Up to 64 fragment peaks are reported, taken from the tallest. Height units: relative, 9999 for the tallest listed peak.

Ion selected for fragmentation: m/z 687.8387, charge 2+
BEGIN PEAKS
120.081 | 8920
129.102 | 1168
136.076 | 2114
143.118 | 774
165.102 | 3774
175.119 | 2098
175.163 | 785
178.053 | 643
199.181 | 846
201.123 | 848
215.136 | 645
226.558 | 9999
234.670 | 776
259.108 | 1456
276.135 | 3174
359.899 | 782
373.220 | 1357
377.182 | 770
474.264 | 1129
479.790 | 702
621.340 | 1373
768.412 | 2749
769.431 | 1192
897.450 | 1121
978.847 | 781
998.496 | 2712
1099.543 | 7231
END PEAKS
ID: unassigned
Neutral mass: 1373.663 Da

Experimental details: Proteins run on SDS-PAGE (short or long migration), excised from a single band, with or without cysteine reduction/alkylation, trypsin digestion; Orbitrap Exploris 480 data-dependent acquisition. Experimental condition: material: tomb wall material. Protease for the digest: trypsin. The instrument in this experiment was Orbitrap Exploris 480; ions were fragmented by HCD.